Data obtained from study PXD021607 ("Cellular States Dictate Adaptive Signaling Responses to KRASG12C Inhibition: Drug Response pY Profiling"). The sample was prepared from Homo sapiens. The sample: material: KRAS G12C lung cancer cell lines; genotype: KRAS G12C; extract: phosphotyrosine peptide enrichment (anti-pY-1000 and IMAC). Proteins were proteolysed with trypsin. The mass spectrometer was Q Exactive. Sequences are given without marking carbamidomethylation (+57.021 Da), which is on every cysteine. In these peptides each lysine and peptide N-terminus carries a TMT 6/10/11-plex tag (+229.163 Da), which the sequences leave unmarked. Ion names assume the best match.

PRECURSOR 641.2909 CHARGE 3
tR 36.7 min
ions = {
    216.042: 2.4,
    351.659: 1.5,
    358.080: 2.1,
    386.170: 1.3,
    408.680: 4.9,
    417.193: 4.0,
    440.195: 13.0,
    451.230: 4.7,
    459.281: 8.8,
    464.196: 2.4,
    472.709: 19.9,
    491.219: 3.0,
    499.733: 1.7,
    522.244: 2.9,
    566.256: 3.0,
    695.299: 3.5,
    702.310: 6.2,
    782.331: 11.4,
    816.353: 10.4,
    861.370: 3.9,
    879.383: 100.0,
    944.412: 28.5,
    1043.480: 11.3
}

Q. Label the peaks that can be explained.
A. 451.230 (y_3); 566.256 (y_4); 695.299 (y_5); 782.331 (y_6); 879.383 (y_7); 440.195 (y_7 2+); 459.281 (b_2); 702.310 (b_3); 816.353 (b_4); 944.412 (b_5); 1043.480 (b_6); 861.370 (y_7-H2O); 358.080 (internal Y(ph)N); 216.042 (imm. Y(ph))

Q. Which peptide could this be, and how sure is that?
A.
1) TQY(ph)NQVPSEDFER: very high